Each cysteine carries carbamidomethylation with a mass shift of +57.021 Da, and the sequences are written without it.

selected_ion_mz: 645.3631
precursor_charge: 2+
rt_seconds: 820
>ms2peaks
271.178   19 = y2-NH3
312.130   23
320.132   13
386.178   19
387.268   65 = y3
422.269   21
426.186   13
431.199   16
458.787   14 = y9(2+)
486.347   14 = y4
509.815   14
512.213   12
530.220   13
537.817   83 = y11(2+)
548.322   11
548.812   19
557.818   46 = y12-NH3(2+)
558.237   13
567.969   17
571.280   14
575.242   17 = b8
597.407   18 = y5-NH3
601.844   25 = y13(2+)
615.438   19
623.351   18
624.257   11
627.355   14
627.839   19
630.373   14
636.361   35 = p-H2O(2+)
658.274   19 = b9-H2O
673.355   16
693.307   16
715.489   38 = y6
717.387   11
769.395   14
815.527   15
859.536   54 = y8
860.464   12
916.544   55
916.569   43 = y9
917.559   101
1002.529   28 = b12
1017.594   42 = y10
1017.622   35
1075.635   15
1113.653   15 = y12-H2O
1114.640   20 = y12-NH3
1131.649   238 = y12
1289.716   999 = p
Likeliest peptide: SAGGTGGSTKVVIR
Est. probability: 0.99
Modifications: none
Explained intensity: 75%
Protein: TonB-linked outer membrane protein, SusC/RagA family (SAMN05444388_10228, A0A1M5IBV6)
Residues: 153-166
Protein's organism: Flavobacterium johnsoniae

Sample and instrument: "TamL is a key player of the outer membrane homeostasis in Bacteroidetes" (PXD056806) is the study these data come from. Sample species: Flavobacterium johnsoniae. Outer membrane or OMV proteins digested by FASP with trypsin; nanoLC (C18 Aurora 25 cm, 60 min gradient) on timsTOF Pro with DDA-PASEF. Conditions of this sample: medium: CYE medium. Digestion was done with trypsin. MS/MS acquired on timsTOF Pro.